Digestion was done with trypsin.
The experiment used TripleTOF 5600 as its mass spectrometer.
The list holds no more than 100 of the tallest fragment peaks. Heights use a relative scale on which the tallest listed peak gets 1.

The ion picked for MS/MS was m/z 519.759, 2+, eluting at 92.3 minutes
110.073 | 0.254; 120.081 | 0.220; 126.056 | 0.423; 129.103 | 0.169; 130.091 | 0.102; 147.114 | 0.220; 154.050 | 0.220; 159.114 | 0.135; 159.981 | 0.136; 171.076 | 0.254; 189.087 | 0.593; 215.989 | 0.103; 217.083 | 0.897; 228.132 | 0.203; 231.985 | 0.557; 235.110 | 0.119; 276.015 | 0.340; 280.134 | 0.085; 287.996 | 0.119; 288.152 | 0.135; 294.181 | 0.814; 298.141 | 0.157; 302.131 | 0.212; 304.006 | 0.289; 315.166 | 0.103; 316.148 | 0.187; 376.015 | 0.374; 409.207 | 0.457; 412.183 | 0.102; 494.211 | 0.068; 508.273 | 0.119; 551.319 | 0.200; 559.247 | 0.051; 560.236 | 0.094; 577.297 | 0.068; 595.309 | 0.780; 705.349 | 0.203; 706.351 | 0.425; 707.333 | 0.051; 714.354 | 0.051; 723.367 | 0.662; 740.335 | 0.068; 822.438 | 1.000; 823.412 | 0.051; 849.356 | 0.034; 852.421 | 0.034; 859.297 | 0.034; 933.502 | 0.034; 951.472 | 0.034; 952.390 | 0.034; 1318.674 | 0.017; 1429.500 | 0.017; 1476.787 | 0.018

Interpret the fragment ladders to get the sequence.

The precursor at m/z 519.759 with charge 2+ has a neutral mass of 1037.503 Da.

For the y series, read from the C-terminus and start from water plus a proton (19.018):
y1 147.114: +128.096 = K
y2 294.181: +147.067 = F
y3 409.207: +115.026 = D
y4 508.273: +99.066 = V
y5 595.309: +87.036 = S
y6 723.367: +128.058 = Q
y7 822.438: +99.071 = V
y8 951.472: +129.034 = E
MH+ minus the last y ion: 87.04 = S

b series (read from the N-terminus; start 1.007, a proton):
b2 217.083: +216.076 = perhaps D + T, or E + S (order unknown)
b3 316.148: +99.065 = V

Matched peptide: SEVQSVDFK. Calculated mass: 1037.503 Da.

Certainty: 0.99
Assignments: [(822.438, "y7"), (217.083, "b2"), (294.181, "y2"), (595.309, "y5"), (723.367, "y6"), (189.087, "a2"), (409.207, "y3"), (706.351, "y6-NH3"), (120.081, "Imm-F"), (147.114, "y1"), (228.132, "internal VQ"), (705.349, "y6-H2O"), (316.148, "b3"), (129.103, "y1-H2O"), (298.141, "b3-H2O"), (288.152, "a3"), (508.273, "y4"), (315.166, "internal VQS"), (577.297, "y5-H2O"), (951.472, "y8")]